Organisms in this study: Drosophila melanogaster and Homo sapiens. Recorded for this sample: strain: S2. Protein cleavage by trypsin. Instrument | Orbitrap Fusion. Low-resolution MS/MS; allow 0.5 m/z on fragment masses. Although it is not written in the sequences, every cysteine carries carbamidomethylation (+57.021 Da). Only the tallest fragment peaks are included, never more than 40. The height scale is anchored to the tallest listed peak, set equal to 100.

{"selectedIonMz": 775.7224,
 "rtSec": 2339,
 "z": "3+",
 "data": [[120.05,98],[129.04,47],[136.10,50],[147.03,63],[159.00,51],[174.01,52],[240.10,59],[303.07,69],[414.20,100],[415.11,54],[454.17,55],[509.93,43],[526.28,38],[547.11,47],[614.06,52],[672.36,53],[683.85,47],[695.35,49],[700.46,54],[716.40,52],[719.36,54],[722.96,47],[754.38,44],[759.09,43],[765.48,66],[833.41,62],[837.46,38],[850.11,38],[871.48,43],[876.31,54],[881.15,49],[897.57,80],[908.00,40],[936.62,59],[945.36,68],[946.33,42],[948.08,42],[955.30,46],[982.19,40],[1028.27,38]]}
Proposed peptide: (ac)-MEDIEYLDEYKDLVLPGIK
Certainty: 99%
Alternatives: none in contention
PTMs: acetylation on the N-terminus; Formula: C106H165N21O35S; Calculated mass: 2324.1498 Da; Error: -1.9 ppm; Share of listed intensity explained: 26%; Species: Drosophila melanogaster; Precursor neutral mass: 2324.145 Da
Peaks accounted for:
y1 147.03
y4 414.20
y12^2+ 695.35
y14^2+ 833.41
b1 174.01
b2 303.07
b10^2+ 672.36
y1-H2O 129.04
imm. Y 136.10